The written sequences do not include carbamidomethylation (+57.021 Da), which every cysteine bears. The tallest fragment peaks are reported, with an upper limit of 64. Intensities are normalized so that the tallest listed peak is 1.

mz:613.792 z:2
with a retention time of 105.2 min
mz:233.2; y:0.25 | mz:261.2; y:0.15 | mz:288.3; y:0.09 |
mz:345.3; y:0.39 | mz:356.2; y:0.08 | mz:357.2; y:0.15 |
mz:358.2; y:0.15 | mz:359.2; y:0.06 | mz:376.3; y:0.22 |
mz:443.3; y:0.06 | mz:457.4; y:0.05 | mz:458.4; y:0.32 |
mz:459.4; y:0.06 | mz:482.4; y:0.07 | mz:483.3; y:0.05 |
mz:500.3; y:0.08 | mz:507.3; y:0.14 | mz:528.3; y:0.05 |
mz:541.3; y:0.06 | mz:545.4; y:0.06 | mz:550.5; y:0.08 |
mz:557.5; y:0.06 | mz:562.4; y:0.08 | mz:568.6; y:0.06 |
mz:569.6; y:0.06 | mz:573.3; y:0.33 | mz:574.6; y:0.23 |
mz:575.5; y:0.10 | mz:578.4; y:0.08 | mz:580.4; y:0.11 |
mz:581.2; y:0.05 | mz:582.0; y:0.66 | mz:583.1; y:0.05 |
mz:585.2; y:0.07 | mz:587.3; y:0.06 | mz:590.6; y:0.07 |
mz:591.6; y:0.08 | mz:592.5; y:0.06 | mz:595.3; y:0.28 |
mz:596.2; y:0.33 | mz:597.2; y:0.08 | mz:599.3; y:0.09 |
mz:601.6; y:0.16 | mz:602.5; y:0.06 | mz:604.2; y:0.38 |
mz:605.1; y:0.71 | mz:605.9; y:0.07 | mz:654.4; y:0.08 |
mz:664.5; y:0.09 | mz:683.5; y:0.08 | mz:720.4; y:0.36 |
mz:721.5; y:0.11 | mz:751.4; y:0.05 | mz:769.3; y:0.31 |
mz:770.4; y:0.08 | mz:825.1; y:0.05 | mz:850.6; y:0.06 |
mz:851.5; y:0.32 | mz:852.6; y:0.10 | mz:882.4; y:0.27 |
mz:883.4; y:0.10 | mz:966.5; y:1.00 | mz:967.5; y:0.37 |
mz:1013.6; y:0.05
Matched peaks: y3 +PTK at 345.3, y4 +L at 458.4, y5 +D at 573.3, y6 +F at 720.4, y7 +M at 851.5, y8 +D at 966.5, b2 +M[+15.9949]I at 261.2, b3 +D at 376.3, b4 +M at 507.3, b5 +F at 654.4, b6 +D at 769.3, b7 +L at 882.4, b3-H2O at 358.2, b6-H2O at 751.4, a2 at 233.2, precursor-H2O^2 at 605.1, y4 isotope at 459.4, y6 isotope at 721.5, b6 isotope at 770.4, y7 isotope at 852.6, b7 isotope at 883.4, y8 isotope at 967.5
Interpretation: M[+15.9949]IDMFDLPTK
Reliability: almost certain, 99%
Share of listed intensity explained: 56%
Cleavages seen: 6 of 9
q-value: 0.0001
Neutral mass: 1225.569 Da
Residues the ladder does not order: M1-I2, P8-K10

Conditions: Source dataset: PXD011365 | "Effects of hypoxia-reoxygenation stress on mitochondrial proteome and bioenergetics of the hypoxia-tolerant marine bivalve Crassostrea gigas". organism=Magallana gigas. Sample conditions: material: gill mitochondria; extract: phosphoprotein-enriched mitochondrial proteins. Protease used: trypsin. Frag. method: CID. Low-resolution MS/MS; allow 0.5 m/z on fragment masses.